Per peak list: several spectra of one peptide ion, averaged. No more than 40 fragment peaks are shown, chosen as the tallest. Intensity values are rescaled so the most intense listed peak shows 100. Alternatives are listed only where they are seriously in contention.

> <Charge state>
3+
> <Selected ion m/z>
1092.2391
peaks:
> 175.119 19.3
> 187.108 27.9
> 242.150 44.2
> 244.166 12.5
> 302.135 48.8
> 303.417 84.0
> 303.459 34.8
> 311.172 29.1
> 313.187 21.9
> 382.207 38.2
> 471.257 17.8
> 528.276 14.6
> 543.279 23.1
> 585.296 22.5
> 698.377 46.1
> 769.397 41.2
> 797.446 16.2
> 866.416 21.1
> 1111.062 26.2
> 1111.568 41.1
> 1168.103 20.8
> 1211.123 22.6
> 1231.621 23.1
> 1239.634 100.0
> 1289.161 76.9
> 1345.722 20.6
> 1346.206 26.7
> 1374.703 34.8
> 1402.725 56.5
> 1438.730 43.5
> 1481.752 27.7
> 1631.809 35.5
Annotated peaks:
175.119: y1 +R
866.416: y7
1111.062: y20++
1211.123: y22++ +SL
1239.634: y23++ +G
1289.161: y24++ +V
1345.722: y25++ +I
1402.725: y27++ +GG
1481.752: y29++ +SA
242.150: b3 +VAA
313.187: b4 +A
471.257: b6 +SA
528.276: b7 +G
585.296: b8 +G
698.377: b9 +I
797.446: b10 +V
1374.703: y12-H2O
382.207: b5-H2O
1111.568: y20++ M+1
1346.206: y25++ M+1
Peptide call: VAAASAGGIVGSLSQSQLGDLGEKLVNSQFSQR (strong)
PTMs: none
Molecular formula: C139H232N42O49
Intensity explained: 62%
Bond coverage: 11 of 32
Order taken from the database: V1-A3, S5-A6, S12-L13, S14-V26, N27-Q32

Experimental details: Biological source: Escherichia coli. The fragments were produced by HCD.